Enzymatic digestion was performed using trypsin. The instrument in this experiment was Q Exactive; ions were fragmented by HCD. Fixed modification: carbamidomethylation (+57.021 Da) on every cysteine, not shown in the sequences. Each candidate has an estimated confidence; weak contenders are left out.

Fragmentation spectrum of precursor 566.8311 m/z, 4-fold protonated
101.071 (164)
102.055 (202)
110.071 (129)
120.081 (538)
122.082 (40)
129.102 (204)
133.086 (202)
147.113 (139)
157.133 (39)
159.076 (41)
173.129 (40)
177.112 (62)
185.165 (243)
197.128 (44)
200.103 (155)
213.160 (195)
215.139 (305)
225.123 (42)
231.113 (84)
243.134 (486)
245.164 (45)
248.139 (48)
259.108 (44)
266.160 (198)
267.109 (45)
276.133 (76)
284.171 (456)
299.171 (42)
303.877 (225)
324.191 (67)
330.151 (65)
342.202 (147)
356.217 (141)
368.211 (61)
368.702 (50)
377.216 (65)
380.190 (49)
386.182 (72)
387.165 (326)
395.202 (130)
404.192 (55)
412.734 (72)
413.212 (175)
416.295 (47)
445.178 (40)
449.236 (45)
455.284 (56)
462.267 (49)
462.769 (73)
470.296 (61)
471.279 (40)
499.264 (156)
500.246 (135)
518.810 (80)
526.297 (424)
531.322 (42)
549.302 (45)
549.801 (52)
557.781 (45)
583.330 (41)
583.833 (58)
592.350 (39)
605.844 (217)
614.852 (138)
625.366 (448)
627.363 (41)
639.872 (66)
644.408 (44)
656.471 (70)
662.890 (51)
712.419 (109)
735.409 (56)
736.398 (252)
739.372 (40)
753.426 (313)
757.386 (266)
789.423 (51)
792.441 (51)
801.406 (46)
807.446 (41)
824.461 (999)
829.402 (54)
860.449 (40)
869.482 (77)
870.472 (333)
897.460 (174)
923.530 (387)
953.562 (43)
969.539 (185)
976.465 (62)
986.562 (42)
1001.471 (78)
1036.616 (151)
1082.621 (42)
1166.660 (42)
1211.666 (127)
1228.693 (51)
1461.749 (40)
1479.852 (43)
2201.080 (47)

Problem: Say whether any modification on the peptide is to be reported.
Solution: No modification to report.

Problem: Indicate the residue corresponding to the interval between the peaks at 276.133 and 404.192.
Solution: Measured gap 128.059 versus residue mass 128.059: a match to glutamine (Q).

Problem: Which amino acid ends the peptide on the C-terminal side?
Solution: K, lysine.

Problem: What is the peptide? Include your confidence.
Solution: QFQLKEIVLELVAQVLEHK - secure, 99%

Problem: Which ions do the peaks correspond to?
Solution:
824.461	y7
120.081	immonium F
243.134	EI internal
284.171	y2
625.366	y5
526.297	y4
923.530	y8
870.472	b7-NH3
387.165	b3-NH3
753.426	y6
215.139	EI-CO internal
757.386	b6-NH3
736.398	y6-NH3
185.165	IV-CO internal
605.844	b10-H2O++
129.102	y1-H2O
102.055	immonium E
266.160	y2-H2O
213.160	IV internal
969.539	b8-NH3
413.212	y3
101.071	a1
499.264	b4-H2O
200.103	AQ internal
1036.616	y9
342.202	EIV internal
356.217	LEL internal
147.113	y1
614.852	b10++
500.246	b4-NH3
395.202	y3-H2O
110.071	immonium H
1211.666	b10-NH3
518.810	y9++
869.482	b7-H2O
276.133	b2
412.734	y7++
386.182	b3-H2O
324.191	EIV-H2O internal
639.872	y11++
377.216	y6++
470.296	KEIV internal
368.211	y6-H2O++
583.833	y10++ M+1
735.409	y6-H2O
455.284	EIVL internal
404.192	b3
1228.693	b10
368.702	y6-NH3++
462.267	y8++
380.190	LEH internal
248.139	a2
267.109	EH internal
259.108	b2-NH3
986.562	b8
299.171	VAQ internal
225.123	EI-H2O internal
1082.621	b9-NH3
583.330	y10++
627.363	b5-H2O

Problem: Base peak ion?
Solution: The peak at m/z 824.461 is the ion y7, which here means the last 7 residues (AQVLEHK), charge 1+.

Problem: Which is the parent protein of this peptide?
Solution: Calsequestrin-2 (CASQ2, O14958), residues 69 to 87.